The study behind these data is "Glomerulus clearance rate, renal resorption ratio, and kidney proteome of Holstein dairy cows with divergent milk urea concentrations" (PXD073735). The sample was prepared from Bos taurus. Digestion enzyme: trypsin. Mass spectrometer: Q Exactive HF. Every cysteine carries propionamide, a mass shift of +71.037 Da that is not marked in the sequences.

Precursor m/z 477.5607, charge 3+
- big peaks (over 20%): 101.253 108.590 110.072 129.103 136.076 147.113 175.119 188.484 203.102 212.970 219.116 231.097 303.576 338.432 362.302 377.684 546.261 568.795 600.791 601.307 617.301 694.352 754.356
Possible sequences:
1) TEM(ox)VSLHAQQDR, 90%
Bond coverage: 5 of 11
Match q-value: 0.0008
Protein match: Mitochondrial calcium uniporter regulator 1 (MCUR1, A0AAA9SY17)
Residues: 306-317
Organism: Bos taurus
Observed mass: 1429.660 Da
Order not shown by the fragments: T1-E2, M3-L6, Q9-D11
Ion assignments: 110.07 = immonium H, 175.12 = y1, 203.10 = a2, 231.10 = b2, 377.68 = y6^2, 546.26 = y4, 568.80 = y10-CH4SO^2, 600.79 = y10^2, 617.30 = y5, 754.36 = y6